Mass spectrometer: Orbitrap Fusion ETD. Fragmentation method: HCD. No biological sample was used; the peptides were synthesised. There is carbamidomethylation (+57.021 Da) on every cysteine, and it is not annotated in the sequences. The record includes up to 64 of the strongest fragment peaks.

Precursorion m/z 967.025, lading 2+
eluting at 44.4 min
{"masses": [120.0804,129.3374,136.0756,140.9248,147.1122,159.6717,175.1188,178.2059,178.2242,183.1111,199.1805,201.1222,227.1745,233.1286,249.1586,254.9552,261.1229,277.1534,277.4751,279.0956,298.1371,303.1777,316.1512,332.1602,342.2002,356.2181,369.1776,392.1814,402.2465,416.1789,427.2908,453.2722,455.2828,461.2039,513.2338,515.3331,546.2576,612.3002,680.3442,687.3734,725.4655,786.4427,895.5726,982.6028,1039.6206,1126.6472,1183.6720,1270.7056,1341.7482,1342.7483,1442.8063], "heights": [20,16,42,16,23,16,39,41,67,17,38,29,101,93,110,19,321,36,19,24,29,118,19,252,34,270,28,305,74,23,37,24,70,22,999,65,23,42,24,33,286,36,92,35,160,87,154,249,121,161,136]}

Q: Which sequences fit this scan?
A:
#1 IYDVTASGSGSGLPLLVQR | 0.99

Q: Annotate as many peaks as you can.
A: Y immonium (136.0756), y1 (175.1188), int(VT-H2O) (183.1111), int(LL-CO) (199.1805), int(VT) (201.1222), int(LL) (227.1745), a2 (249.1586), b2 (277.1534), int(YD) (279.0956), int(DVT-H2O) (298.1371), y2 (303.1777), int(DVT) (316.1512), b3 (392.1814), y3 (402.2465), y4 (515.3331), y6 (725.4655), y8 (895.5726), y9 (982.6028), y10 (1039.6206), y11 (1126.6472), y12 (1183.6720), y13 (1270.7056), y14 (1341.7482), y14 M+1 (1342.7483), y15 (1442.8063)

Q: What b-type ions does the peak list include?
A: b2 and b3.

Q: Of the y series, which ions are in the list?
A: y1, y2, y3, y4, y6, y8, y9, y10, y11, y12, y13, y14 and y15.